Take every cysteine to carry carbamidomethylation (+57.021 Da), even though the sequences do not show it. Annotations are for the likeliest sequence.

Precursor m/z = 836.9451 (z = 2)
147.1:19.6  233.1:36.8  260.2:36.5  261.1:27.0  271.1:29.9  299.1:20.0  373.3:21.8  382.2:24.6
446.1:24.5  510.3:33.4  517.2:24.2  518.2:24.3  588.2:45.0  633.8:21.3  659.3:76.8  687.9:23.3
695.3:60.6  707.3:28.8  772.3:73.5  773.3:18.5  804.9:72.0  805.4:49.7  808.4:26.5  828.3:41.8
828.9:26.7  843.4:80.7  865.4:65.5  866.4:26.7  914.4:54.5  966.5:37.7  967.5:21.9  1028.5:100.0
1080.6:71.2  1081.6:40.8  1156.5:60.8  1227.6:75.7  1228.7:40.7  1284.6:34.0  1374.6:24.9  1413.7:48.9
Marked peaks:
y1: 147.1
y2: 260.2
y3: 373.3
y4: 510.3
y6: 695.3
y8: 865.4
y9: 966.5
y10: 1080.6
y11: 1227.6
y12: 1374.6
y12++: 687.9
b4: 299.1
b5: 446.1
b7: 707.3
b14: 1413.7
a4: 271.1
b8 or y7: 808.4
p-H2O++: 828.3
p-NH3++: 828.9
y8 M+1: 866.4
y9 M+1: 967.5
y10 M+1: 1081.6
y11 M+1: 1228.7
Leading candidate: AGGLM[+15.9949]FNTGIGQHILK - almost certain
Modified residues: oxidation on M5; Precursor error: -0.6 ppm; Matched intensity: 51%; Organism: Mus musculus; Precursor neutral mass: 1671.876 Da; Order not shown by the fragments: A1-L4, G9-I10, G11-Q12

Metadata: Sample from Mus musculus. The peptides result from digestion with trypsin. The peptide ions were fragmented by HCD; the mass spectrometer was Orbitrap Fusion Lumos. Expect fragment mass errors of up to 0.5 m/z.